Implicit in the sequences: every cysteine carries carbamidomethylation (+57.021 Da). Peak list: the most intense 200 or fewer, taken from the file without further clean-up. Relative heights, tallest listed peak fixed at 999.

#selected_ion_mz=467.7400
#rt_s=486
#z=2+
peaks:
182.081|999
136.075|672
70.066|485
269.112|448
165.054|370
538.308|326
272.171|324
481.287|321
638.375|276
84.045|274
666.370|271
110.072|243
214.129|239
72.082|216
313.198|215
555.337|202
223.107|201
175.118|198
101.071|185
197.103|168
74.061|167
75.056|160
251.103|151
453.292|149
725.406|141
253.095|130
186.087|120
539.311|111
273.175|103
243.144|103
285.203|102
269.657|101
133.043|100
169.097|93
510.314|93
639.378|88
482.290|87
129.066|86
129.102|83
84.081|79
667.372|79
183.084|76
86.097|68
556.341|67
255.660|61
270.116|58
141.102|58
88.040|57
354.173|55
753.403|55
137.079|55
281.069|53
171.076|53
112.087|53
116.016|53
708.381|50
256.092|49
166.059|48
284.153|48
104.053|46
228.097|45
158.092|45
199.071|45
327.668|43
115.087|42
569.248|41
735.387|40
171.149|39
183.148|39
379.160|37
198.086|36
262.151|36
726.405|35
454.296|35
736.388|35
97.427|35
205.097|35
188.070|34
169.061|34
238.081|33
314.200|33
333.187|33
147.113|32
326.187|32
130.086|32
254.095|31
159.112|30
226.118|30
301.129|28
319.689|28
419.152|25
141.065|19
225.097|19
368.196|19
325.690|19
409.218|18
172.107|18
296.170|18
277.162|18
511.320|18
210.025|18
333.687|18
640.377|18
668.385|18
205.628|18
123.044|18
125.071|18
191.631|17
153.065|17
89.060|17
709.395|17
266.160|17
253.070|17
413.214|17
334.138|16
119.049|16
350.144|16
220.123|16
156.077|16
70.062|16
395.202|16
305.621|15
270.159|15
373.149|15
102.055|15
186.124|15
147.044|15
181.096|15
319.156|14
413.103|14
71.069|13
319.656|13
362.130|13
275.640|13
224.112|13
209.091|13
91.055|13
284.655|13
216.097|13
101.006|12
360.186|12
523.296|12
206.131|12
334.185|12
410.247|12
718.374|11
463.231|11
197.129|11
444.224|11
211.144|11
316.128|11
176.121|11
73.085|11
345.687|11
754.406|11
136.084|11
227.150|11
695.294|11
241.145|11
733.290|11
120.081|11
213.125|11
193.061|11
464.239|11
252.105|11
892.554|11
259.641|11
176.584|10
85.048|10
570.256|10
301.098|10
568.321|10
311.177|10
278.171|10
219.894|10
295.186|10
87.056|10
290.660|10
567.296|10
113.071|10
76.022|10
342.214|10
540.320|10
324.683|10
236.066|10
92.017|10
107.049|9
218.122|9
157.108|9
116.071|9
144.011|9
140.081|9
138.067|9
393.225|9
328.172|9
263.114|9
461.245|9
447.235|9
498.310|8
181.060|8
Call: GRVPAGQSY
Certainty: 0.99
Molecular formula: C40H63N13O13
Matched intensity: 59%
Cleavages seen: 7 of 8
Protein's organism: Homo sapiens
Termini: one end was not made by the enzyme
Residues the ladder does not order: G1-R2
Annotation:
- 182.081: y1
- 269.112: y2
- 214.129: b2
- 313.198: b3
- 410.247: b4
- 205.628: b4^2+
- 481.287: b5
- 241.145: b5^2+
- 538.308: b6
- 269.657: b6^2+
- 666.370: b7
- 753.403: b8
- 251.103: y2-18
- 379.160: y3-18
- 197.103: b2-17
- 295.186: b3-18
- 296.170: b3-17
- 393.225: b4-17
- 324.683: b7-18^2+
- 735.387: b8-18
- 368.196: b8-18^2+
- 285.203: a3
- 453.292: a5
- 510.314: a6
- 638.375: a7
- 725.406: a8
- 129.066: internal-AG
- 141.102: internal-PA-28
- 158.092: internal-GQ-28
- 169.097: internal-PA
- 186.087: internal-GQ
- 197.129: internal-VP
- 198.086: internal-QS-18
- 216.097: internal-QS
- 226.118: internal-PAG
- 70.066: immonium P
- 72.082: immonium V
- 84.045: immonium Q-17
- 101.071: immonium Q
- 112.087: immonium R-17
- 136.075: immonium Y
- 71.069: immonium P iso1
- 73.085: immonium V iso1
- 85.048: immonium Q-17 iso1
- 137.079: immonium Y iso1
- 183.084: y1 iso1
- 252.105: y2-18 iso1
- 270.116: y2 iso1
- 270.159: b6^2+ iso1
- 314.200: b3 iso1
- 454.296: a5 iso1
- 482.290: b5 iso1
- 511.320: a6 iso1
- 539.311: b6 iso1
- 639.378: a7 iso1
- 640.377: a7 iso2
- 667.372: b7 iso1
- 726.405: a8 iso1
- 736.388: b8-18 iso1
- 754.406: b8 iso1

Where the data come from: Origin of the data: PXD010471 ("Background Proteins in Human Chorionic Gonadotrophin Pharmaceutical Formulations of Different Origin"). organism=Homo sapiens. The proteins had been digested by trypsin. Spectra were recorded on Q Exactive using HCD fragmentation.